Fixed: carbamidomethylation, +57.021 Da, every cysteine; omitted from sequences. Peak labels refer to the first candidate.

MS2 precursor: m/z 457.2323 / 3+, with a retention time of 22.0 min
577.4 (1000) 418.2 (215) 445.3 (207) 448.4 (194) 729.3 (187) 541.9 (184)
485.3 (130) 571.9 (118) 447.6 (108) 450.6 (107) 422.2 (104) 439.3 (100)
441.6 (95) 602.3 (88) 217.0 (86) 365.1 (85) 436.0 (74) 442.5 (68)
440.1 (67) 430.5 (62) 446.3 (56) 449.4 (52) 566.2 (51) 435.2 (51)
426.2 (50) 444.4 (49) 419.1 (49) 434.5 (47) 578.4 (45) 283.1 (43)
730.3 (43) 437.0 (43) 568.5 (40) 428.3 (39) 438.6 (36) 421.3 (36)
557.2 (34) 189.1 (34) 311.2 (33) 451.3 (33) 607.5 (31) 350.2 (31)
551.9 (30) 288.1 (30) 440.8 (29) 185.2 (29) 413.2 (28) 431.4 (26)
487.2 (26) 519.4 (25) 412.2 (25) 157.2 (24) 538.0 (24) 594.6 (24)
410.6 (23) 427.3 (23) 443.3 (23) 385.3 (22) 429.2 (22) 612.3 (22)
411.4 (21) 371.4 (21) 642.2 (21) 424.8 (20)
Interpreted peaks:
485.3,y9++
541.9,y10++
577.4,y11++
217.0,b2
288.1,b3
441.6,b9-H2O++
189.1,a2
ID: SEALNNAISHTGR
Est. probability: 0.99
Other contenders: none
Modified residues: none
Molecular formula: C55H92N20O21
Monoisotopic mass: 1368.6746 Da
Precursor error: +0.4 ppm
Bond coverage: 3 of 12
Organism: Rattus norvegicus
Residues the ladder does not order: S1-E2, N5-R13

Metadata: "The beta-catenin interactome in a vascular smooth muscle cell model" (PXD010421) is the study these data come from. The analysed material came from Rattus norvegicus. Recorded for this sample: strain: A10 (ATCC CRL-1476); material: aortic vascular smooth muscle cells; medium: high glucose DMEM with 10% fetal bovine serum; treatment: rabbit serum control pull-down; extract: immunoprecipitate eluate. The enzyme used for digestion was trypsin. Peptides were fragmented with CID and the spectra were recorded on LTQ Orbitrap Elite. Fragment masses are of low resolution, good to about 0.5 m/z.